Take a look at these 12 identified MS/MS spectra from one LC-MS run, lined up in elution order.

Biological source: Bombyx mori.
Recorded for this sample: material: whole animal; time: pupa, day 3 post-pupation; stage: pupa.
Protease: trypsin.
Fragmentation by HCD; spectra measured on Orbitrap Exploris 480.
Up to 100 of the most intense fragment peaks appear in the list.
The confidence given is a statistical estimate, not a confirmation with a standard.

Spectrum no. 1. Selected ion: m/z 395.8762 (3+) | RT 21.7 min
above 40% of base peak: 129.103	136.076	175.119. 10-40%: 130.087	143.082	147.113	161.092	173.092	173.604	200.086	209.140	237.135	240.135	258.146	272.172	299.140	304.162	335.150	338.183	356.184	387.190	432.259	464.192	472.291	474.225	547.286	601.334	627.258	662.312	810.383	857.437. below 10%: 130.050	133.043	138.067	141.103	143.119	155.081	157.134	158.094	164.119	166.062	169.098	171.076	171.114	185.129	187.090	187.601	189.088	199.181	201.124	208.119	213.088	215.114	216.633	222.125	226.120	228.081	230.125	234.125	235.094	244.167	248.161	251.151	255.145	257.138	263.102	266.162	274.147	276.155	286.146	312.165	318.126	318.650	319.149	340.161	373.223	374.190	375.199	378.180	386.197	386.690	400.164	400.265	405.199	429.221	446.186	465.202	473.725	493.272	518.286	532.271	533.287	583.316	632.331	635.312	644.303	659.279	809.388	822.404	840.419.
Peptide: AEKPQNLEEK
P(correct): 90%
Molecular formula: C50H84N14O19
Mass error: +2.6 ppm
Intensity explained: 22%
Fragment matches:
y1	147.113
y2	276.155
y3	405.199
y4	518.286
y5	632.331
y7	857.437
y7(2+)	429.221
y8(2+)	493.272
y1-H2O	129.103
y1-NH3	130.087
y2-H2O	258.146
y3-H2O	387.190
y7-NH3	840.419
a2	173.092

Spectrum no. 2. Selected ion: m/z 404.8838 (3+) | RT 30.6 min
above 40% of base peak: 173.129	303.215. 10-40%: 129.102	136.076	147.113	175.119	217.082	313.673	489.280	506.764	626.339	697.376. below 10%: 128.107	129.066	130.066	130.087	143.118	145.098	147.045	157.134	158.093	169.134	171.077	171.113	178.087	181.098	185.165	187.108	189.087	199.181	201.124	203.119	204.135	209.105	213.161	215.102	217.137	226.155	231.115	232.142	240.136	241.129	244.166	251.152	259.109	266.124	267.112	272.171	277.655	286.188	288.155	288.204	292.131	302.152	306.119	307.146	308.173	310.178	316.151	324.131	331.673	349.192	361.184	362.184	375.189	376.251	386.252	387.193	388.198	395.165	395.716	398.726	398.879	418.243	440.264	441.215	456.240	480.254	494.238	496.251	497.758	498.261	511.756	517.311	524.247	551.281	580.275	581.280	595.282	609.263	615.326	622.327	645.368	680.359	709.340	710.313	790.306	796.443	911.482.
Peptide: SITDVAHADKR
P(correct): 99%
Molecular formula: C50H85N17O18
Mass error: +3.1 ppm
Intensity explained: 61%
Protein: Golgi phosphoprotein 3 (101743324, A0A8R2AKS3)
Protein's organism: Bombyx mori
Fragment matches:
y1	175.119
y2	303.215
y3	418.243
y4	489.280
y5	626.339
y5(2+)	313.673
y6	697.376
y6(2+)	349.192
y7	796.443
y7(2+)	398.726
y8(2+)	456.240
y9(2+)	506.764
b2	201.124
y1-NH3	158.093
y2-NH3	286.188
y9-H2O(2+)	497.758
b5-H2O	498.261
a2	173.129
prec-H2O(3+)	398.879
int VA-CO	143.118
int VA	171.113
int DV-CO	187.108
int TD-CO	189.087
int AH	209.105
int DV	215.102
int TD	217.082
int VAH	308.173
int TDV	316.151
int HAD	324.131

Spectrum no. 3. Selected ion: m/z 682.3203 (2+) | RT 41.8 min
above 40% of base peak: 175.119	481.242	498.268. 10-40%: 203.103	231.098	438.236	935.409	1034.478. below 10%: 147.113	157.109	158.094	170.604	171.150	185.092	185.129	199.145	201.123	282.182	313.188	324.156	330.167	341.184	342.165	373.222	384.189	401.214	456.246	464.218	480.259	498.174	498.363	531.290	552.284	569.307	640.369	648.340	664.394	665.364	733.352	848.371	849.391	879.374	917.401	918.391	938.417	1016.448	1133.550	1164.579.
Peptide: TEVVSDSDQIDR
P(correct): 99%
Molecular formula: C54H90N16O25
Mass error: -0.2 ppm
Intensity explained: 39%
Fragment matches:
y1	175.119
y4	531.290
y6	733.352
y7	848.371
y8	935.409
y9	1034.478
y10	1133.550
b2	231.098
b3	330.167
y1-H2O	157.109
y1-NH3	158.094
y8-H2O	917.401
y8-NH3	918.391
a2	203.103

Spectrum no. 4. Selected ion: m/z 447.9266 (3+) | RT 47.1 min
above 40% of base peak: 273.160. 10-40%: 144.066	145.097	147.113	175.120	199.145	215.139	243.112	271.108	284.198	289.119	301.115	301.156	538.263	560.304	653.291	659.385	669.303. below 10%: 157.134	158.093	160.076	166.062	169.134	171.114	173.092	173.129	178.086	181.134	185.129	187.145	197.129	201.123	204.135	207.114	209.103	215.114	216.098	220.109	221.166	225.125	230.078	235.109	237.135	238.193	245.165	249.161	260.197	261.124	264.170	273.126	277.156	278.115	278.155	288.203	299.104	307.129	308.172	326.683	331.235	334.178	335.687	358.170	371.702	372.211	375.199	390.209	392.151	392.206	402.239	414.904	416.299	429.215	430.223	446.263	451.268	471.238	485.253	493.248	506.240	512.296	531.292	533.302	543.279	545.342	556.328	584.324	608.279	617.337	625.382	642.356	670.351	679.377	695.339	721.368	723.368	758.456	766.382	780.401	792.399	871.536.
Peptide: VHAYIVNELRK
P(correct): 90%
Molecular formula: C61H100N18O16
Mass error: +1.1 ppm
Intensity explained: 12%
Fragment matches:
y1	147.113
y3	416.299
y4	545.342
y5	659.385
y6	758.456
y7	871.536
y10(3+)	414.904
b2	237.135
b3	308.172
b4	471.238
b5	584.324
y4-H2O(2+)	264.170
y5-NH3	642.356
b7-NH3	780.401
a5	556.328

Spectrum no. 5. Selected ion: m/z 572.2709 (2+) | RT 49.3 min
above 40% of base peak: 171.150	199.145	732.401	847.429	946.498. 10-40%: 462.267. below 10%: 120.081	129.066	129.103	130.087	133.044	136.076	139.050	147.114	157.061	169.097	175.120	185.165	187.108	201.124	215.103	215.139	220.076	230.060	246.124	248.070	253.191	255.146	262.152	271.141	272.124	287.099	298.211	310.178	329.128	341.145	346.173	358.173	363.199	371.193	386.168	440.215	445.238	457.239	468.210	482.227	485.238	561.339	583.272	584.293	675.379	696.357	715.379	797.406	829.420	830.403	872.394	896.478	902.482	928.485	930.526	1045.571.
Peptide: C[Carbamidomethyl]SVTLTGDYK
P(correct): 90%
Molecular formula: C48H78N12O18S
Mass error: -0.5 ppm
Intensity explained: 10%
Protein: Juvenile hormone binding protein (an0128, Q402D8)
Protein's organism: Bombyx mori
Fragment matches:
y1	147.114
y2	310.178
y4	482.227
y5	583.272
y6	696.357
y7	797.406
y8	896.478
b2	248.070
y1-H2O	129.103
y1-NH3	130.087
b2-H2O	230.060
b3-H2O	329.128
a1	133.044
a2	220.076
imm Y	136.076
Likely co-fragmented peptide: VVVDGNVVTSR [z=2] - y1 175.120, b2 199.145, y2 262.152, b3 298.211, y3 363.199, y4 462.267, y5 561.339, y6 675.379, y7 732.401, y8 847.429, y9 946.498, y10 1045.571

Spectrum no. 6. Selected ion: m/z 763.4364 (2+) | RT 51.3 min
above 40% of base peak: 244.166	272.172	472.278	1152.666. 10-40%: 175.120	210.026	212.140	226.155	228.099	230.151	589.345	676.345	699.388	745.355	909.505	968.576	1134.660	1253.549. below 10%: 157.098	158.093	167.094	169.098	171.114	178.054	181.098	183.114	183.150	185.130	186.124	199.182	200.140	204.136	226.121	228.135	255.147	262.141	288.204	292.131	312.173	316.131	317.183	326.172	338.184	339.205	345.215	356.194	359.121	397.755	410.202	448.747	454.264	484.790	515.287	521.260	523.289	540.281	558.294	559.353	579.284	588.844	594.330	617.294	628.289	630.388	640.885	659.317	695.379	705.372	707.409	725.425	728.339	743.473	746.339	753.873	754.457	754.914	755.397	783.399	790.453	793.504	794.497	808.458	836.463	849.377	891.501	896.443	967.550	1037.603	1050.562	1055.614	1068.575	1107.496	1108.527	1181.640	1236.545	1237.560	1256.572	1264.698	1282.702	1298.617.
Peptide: GSTKPSPQLATLTPK
P(correct): 99%
Molecular formula: C67H116N18O22
Mass error: +4.6 ppm
Intensity explained: 35%
Protein: Phosphoenolpyruvate carboxykinase [GTP] (733130, Q1HPM2)
Protein's organism: Bombyx mori
Fragment matches:
y2	244.166
y3	345.215
y5	559.353
y6	630.388
y7	743.473
y9	968.576
y9(2+)	484.790
y10	1055.614
y11	1152.666
y12(2+)	640.885
b6	558.294
b8	783.399
b9(2+)	448.747
b11	1068.575
b12	1181.640
b13	1282.702
y2-H2O	226.155
y10-H2O	1037.603
y11-H2O	1134.660
b3-H2O	228.099
b4-H2O	356.194
b6-H2O	540.281
b11-H2O	1050.562
b13-H2O	1264.698
prec-NH3(2+)	754.914
int STK	317.183
int PQL	339.205
int PSPQL	523.289
int PSPQLA	594.330

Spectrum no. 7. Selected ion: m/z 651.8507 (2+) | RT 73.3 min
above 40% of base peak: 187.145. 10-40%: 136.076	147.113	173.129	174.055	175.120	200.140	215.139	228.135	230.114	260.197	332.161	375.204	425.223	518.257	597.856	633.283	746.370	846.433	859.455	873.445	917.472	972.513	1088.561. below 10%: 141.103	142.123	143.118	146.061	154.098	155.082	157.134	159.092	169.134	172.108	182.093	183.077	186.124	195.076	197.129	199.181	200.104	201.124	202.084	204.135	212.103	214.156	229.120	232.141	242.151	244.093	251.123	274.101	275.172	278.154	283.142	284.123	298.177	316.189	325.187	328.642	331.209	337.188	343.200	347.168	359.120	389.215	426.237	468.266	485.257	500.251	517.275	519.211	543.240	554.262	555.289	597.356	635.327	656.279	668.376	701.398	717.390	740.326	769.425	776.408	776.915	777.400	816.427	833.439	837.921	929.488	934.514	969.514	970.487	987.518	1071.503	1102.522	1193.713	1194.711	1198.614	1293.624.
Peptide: TITQLLDENAGK
P(correct): 99%
Molecular formula: C55H95N15O21
Mass error: +3.2 ppm
Intensity explained: 42%
Protein: Carboxylesterase ae18 (101743505, H9IUE5)
Protein's organism: Bombyx mori
Fragment matches:
y1	147.113
y2	204.135
y3	275.172
y4	389.215
y5	518.257
y6	633.283
y7	746.370
y8	859.455
y9	987.518
y10	1088.561
b2	215.139
b3	316.189
y2-H2O	186.124
y5-H2O	500.251
y9-NH3	970.487
y9-H2O(2+)	485.257
b2-H2O	197.129
b3-H2O	298.177
b4-H2O	426.237
a2	187.145
int ITQ-H2O	325.187
int ITQ	343.200
int DEN	359.120

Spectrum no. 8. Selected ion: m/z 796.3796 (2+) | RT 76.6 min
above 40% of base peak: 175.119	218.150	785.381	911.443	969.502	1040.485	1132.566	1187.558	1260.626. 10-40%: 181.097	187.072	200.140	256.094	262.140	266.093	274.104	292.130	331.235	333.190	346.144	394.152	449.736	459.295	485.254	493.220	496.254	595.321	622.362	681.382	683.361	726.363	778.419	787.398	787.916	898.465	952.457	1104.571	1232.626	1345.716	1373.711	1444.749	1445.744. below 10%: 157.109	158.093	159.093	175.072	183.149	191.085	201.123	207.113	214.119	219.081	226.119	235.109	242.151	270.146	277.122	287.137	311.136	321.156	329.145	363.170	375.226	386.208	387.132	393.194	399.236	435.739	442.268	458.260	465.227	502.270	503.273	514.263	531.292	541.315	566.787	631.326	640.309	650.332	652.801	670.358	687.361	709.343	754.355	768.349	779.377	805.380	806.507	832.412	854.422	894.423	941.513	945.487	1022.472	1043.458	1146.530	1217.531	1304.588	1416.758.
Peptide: SSLGTGHFWEDIDK
P(correct): 90%
Molecular formula: C71H102N18O24
Mass error: +8.3 ppm
Intensity explained: 7%
Protein: unspecific monooxygenase (CYP9G3, B1AAB3)
Protein's organism: Bombyx mori
Fragment matches:
y2	262.140
y3	375.226
y6	805.380
y7	952.457
y9	1146.530
y11	1304.588
y11(2+)	652.801
y12(2+)	709.343
b2	175.072
b7	640.309
b11	1217.531
b3-H2O	270.146
imm W	159.093
Likely co-fragmented peptide: RIEAAEDIAYQLAK [z=2] - y2 218.150, y3 331.235, b3 399.236, y4 459.295, b5 541.315, y5 622.362, b6 670.358, b7 785.381, b8 898.465, b9 969.502, b10 1132.566, b11 1260.626, b12 1373.711, b13 1444.749

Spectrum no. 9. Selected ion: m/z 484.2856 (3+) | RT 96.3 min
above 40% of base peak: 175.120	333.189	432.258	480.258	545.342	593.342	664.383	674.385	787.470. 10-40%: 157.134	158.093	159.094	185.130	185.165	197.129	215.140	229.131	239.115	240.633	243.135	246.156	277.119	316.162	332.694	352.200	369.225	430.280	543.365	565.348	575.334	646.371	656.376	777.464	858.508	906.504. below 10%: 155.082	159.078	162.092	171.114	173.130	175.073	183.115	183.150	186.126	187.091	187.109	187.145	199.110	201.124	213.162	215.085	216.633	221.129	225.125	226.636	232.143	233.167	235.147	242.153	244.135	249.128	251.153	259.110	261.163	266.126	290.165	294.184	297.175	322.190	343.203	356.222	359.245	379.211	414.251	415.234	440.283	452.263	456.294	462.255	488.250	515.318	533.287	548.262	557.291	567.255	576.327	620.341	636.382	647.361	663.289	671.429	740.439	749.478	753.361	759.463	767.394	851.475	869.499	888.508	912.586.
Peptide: HTLQLALELVSAR
P(correct): 99%
Molecular formula: C64H111N19O19
Mass error: +3.2 ppm
Intensity explained: 76%
Fragment matches:
y1	175.120
y2	246.156
y3	333.189
y4	432.258
y4(2+)	216.633
y5	545.342
y6	674.385
y7	787.470
y8	858.508
b2	239.115
b3	352.200
b4	480.258
b4(2+)	240.633
b5	593.342
b5(2+)	297.175
b6	664.383
b6(2+)	332.694
b7	777.464
b8	906.504
y1-NH3	158.093
y2-NH3	229.131
y3-NH3	316.162
y4-H2O	414.251
y4-NH3	415.234
y6-H2O	656.376
b5-H2O	575.334
b6-H2O	646.371
a4	452.263
a5	565.348
a6	636.382
int LA-CO	157.134
int SA	159.078
int LA	185.130
int LV-CO	185.165
int VS	187.109
int TL-CO	187.145
int TL-H2O	197.129
int LV	213.162
int TL	215.140
int LE-H2O	225.125
int LQ	242.153
int LE	243.135
int LEL	356.222

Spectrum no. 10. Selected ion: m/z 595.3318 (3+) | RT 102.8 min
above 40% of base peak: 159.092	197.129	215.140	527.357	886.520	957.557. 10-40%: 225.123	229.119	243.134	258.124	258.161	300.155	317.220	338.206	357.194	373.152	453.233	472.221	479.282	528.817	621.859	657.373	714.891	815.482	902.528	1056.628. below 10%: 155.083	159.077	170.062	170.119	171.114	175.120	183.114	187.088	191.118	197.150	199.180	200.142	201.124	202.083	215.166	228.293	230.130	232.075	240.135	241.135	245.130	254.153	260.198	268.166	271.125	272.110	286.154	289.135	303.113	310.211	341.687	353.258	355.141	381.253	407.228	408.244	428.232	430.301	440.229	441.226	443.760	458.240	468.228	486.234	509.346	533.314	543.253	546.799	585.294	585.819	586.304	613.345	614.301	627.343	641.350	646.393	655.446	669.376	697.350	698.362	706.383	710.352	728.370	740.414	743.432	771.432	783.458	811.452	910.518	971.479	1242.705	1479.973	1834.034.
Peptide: ELLDAWVAAC[Carbamidomethyl]KPLGLK
P(correct): 99%
Molecular formula: C82H134N20O22S
Mass error: +1.9 ppm
Intensity explained: 77%
Protein: N-acetylneuraminate lyase (A0A8R2R6R7)
Protein's organism: Bombyx mori
Fragment matches:
y2	260.198
y3	317.220
y4	430.301
y5	527.357
y6	655.446
y7	815.482
y7(2+)	408.244
y8	886.520
y8(2+)	443.760
y9	957.557
y9(2+)	479.282
y10	1056.628
y10(2+)	528.817
y11	1242.705
y11(2+)	621.859
y12(2+)	657.373
y13(2+)	714.891
y14(2+)	771.432
b2	243.134
b6	728.370
y11-NH3(2+)	613.345
y13-NH3(2+)	706.383
b2-H2O	225.123
b3-H2O	338.206
b4-H2O	453.233
b6-H2O	710.352
a2	215.140
int VA	171.114
int LD-CO	201.124
int LD	229.119
int AW-CO	230.130
int AC[Carbamidomethyl]	232.075
int AW	258.124
int WV-CO	258.161
int PLG	268.166
int WV	286.154
int C[Carbamidomethyl]K	289.135
int LDA	300.155
int AAC[Carbamidomethyl]	303.113
int AWV	357.194
int DAW	373.152
int PLGL	381.253
int AWVA	428.232
int DAWV	472.221
int LDAW	486.234
imm W	159.092

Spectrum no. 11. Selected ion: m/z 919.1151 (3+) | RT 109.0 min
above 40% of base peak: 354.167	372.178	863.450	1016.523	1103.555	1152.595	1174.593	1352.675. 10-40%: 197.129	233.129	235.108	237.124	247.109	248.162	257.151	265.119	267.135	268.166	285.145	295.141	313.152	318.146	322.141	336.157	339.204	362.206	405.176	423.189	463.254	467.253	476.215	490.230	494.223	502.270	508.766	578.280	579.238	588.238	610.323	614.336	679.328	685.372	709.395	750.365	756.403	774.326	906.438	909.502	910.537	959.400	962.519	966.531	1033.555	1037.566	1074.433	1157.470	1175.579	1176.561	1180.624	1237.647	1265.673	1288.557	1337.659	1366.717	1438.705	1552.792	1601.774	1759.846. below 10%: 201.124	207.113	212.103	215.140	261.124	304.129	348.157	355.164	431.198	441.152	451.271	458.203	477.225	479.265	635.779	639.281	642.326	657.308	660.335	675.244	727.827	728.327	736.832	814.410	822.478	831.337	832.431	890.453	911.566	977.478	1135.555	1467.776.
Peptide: DGMHFSVGQDTLTTIDAGSLVFSQTK
P(correct): 99%
Molecular formula: C119H187N31O42S
Mass error: +2.3 ppm
Intensity explained: 21%
Protein: Hemolin (Q4FAT1)
Protein's organism: Bombyx mori
Fragment matches:
y2	248.162
y4	463.254
y5	610.323
y6	709.395
y7	822.478
y8	909.502
y9	966.531
y10	1037.566
y11	1152.595
y12	1265.673
y13	1366.717
y14	1467.776
b4	441.152
b6	675.244
b7	774.326
b8	831.337
b9	959.400
b10	1074.433
b11(2+)	588.238
b12	1288.557
y11-NH3	1135.555
y17-NH3(2+)	890.453
b11-H2O	1157.470
b11-H2O(2+)	579.238
b12-H2O(2+)	635.779
b14-H2O(2+)	736.832

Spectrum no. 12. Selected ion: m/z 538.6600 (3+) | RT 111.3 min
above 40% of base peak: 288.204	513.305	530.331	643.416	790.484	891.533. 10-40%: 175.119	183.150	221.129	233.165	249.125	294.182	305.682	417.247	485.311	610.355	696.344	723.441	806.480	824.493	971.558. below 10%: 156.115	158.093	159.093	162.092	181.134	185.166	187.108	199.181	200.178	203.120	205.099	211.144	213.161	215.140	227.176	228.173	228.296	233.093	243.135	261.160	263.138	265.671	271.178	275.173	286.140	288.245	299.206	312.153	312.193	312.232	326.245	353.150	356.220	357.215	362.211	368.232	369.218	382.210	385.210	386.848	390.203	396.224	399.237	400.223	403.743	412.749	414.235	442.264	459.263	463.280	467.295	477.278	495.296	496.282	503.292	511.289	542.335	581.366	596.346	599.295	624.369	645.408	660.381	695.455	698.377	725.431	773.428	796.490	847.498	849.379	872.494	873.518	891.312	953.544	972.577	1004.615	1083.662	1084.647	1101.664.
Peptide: KVADVPITFLIELR
P(correct): 99%
Molecular formula: C76H128N18O20
Mass error: +1.8 ppm
Intensity explained: 83%
Protein: Peptidase M14 domain-containing protein (A0A8R2GCB3)
Protein's organism: Bombyx mori
Fragment matches:
y1	175.119
y2	288.204
y3	417.247
y4	530.331
y4(2+)	265.671
y5	643.416
y6	790.484
y7	891.533
y8	1004.615
y9	1101.664
b2	228.173
b3	299.206
b4	414.235
b5	513.305
b6	610.355
b6(2+)	305.682
b7	723.441
b8	824.493
b8(2+)	412.749
b9	971.558
b10	1084.647
y1-NH3	158.093
y2-NH3	271.178
y3-H2O	399.237
y3-NH3	400.223
y7-H2O	873.518
y9-H2O	1083.662
y9-H2O(2+)	542.335
b2-NH3	211.144
b4-H2O	396.224
b5-H2O	495.296
b5-NH3	496.282
b8-H2O	806.480
b8-H2O(2+)	403.743
b9-H2O	953.544
b9-H2O(2+)	477.278
a2	200.178
a5	485.311
a8	796.490
int LI-CO	199.181
int IT	215.140
int TF-CO	221.129
int LI	227.176
int FL-CO	233.165
int IE	243.135
int TF	249.125
int FL	261.160
int VAD	286.140
int PIT-H2O	294.182
int PIT	312.193
int LIE	356.220
int ITF	362.211
int VADV	385.210
int PITF	459.263